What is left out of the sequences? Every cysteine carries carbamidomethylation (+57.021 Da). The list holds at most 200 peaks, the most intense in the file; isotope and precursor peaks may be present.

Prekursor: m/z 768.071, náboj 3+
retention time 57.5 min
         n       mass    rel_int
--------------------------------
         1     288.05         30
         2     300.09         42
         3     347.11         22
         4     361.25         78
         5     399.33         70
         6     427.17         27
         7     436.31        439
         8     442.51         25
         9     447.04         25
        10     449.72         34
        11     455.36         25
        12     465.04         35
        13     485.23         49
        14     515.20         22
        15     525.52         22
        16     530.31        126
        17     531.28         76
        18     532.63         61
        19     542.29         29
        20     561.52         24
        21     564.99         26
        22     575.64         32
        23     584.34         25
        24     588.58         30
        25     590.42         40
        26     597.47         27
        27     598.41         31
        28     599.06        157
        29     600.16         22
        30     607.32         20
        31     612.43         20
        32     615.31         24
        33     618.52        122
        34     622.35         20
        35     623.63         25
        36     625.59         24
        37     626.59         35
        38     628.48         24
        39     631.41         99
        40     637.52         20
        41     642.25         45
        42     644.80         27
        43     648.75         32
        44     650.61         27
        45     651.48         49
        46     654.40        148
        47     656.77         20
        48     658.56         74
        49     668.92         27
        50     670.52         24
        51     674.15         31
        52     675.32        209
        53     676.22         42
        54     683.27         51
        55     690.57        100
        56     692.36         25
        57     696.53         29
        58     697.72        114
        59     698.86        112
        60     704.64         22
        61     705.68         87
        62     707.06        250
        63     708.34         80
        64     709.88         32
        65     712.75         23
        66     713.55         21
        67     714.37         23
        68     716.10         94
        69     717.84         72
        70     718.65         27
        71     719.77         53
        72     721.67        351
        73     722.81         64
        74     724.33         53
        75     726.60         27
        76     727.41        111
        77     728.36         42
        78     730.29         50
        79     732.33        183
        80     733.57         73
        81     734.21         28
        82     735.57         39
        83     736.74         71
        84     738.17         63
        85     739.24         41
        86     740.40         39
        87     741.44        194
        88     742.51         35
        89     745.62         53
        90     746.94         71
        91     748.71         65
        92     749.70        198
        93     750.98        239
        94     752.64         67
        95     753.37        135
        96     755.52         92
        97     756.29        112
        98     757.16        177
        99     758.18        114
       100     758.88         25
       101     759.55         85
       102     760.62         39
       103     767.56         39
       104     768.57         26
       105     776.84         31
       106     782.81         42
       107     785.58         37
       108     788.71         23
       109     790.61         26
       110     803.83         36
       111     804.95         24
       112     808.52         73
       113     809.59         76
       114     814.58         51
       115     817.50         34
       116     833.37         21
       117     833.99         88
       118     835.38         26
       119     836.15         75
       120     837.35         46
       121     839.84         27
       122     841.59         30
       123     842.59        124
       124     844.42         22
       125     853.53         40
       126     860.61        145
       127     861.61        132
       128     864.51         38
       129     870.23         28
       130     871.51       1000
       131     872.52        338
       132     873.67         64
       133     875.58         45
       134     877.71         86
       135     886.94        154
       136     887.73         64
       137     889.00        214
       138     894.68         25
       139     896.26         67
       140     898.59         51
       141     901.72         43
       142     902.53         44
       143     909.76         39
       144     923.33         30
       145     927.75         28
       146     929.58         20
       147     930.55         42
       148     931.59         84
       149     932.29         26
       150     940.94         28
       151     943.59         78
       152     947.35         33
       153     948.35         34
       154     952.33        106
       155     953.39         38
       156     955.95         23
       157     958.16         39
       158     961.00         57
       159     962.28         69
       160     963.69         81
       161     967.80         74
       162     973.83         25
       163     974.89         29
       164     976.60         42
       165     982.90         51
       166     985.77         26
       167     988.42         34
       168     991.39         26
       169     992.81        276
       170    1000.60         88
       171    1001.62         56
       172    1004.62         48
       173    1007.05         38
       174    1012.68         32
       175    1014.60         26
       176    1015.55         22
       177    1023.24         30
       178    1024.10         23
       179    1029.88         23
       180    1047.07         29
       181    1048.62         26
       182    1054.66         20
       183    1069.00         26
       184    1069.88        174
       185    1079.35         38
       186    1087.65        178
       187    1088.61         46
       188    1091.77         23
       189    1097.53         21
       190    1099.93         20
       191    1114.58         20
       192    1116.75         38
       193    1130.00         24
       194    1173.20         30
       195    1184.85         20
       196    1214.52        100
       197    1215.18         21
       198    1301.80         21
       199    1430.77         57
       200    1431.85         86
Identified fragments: 361.25: y3; 618.52: y6; 675.32: y7; 871.51: y9; 436.31: y9(2+); 1000.60: y10; 1087.65: y11; 721.67: y15(2+); 886.94: y18(2+); 952.33: y19(2+); 399.33: b4; 530.31: b5; 631.41: b6; 759.55: b7; 860.61: b8; 1214.52: b12; 1430.77: b14; 716.10: b14(2+); 877.71: y18-18(2+); 992.81: y20-18(2+); 741.44: b7-18; 599.06: b12-18(2+); 707.06: b14-18(2+); 755.52: b15-18(2+); 842.59: b17(2+) or b8-18; 676.22: y7 M+1; 742.51: b7-18 M+1; 760.62: b7 M+1; 872.52: y9 M+1; 1088.61: y11 M+1
Proposed sequence: ADIVMTQTPASVSEPVGGTVTIK with an M+1 precursor [90%]
PTMs: none; Formula: C99H169N25O35S; Monoisotopic mass: 2300.1934 Da; Cleavages seen: 11 of 22; Order not fixed by the main ion series: A1-V4, P9-V12, P15-V16, G18-V20, T21-K23

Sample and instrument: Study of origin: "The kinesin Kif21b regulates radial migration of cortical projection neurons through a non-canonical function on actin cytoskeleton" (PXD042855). Sample species: Mus musculus. Sample details: material: brain cortex; time: embryonic day 18. The protease used was trypsin. MS/MS on Orbitrap Exploris 480, fragmentation by CID. MS2 resolution: low (0.5 m/z tolerance).